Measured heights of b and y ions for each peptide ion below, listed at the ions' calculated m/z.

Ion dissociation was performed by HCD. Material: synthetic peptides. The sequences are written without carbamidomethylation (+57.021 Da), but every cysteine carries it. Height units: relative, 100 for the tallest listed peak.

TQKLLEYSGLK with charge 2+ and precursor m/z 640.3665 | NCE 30
147.113 -> 15 y1 | 230.114 -> 78 b2 | 260.197 -> 4 y2 | 317.218 -> 10 y3 | 358.208 -> 12 b3 |
404.250 -> 16 y4 | 471.293 -> 34 b4 | 525.813 -> 59 y9^2 | 567.314 -> 27 y5 | 584.377 -> 9 b5 |
589.843 -> 7 y10^2 | 696.356 -> 39 y6 | 713.419 -> 5 b6 | 809.440 -> 91 y7 | 922.524 -> 100 y8 |
1020.536 -> 5 b9 | 1050.619 -> 93 y9 | 1133.620 -> 3 b10

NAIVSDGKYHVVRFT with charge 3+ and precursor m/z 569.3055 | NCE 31
120.066 -> 26 y1 | 186.087 -> 40 b2 | 267.134 -> 1 y2 | 299.171 -> 41 b3 | 379.719 -> 2 y6^2 |
398.240 -> 2 b4 | 423.235 -> 7 y3 | 461.251 -> 4 y7^2 | 522.303 -> 10 y4 | 525.298 -> 2 y8^2 |
543.272 -> 6 b10^2 | 553.809 -> 17 y9^2 | 600.299 -> 2 b6 | 611.322 -> 13 y10^2 | 621.372 -> 9 y5 |
654.838 -> 64 y11^2 | 704.373 -> 100 y12^2 | 720.391 -> 2 b13^2 | 758.431 -> 14 y6 | 760.915 -> 46 y13^2 |
793.926 -> 5 b14^2 | 796.433 -> 6 y14^2 | 921.494 -> 12 y7 | 1106.611 -> 2 y9 | 1308.670 -> 2 y11

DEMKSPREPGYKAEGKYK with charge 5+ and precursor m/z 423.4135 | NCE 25
147.113 -> 7 y1 | 245.077 -> 26 b2 | 248.150 -> 62 y4^2 | 310.176 -> 11 y2 | 329.515 -> 2 y8^3 |
348.190 -> 7 y6^2 | 376.117 -> 2 b3 | 380.873 -> 100 y10^3 | 412.237 -> 9 y7^2 | 487.224 -> 85 b8^2 |
493.769 -> 5 y8^2 | 495.293 -> 3 y4 | 497.242 -> 28 b13^3 | 508.272 -> 11 y13^3 | 522.280 -> 9 y9^2 |
537.283 -> 29 y14^3 | 540.256 -> 32 b14^3 | 564.261 -> 9 b10^2 | 570.806 -> 5 y10^2 | 579.981 -> 14 y15^3 |
624.335 -> 5 y5 | 645.793 -> 9 b11^2 | 695.372 -> 6 y6 | 709.840 -> 3 b12^2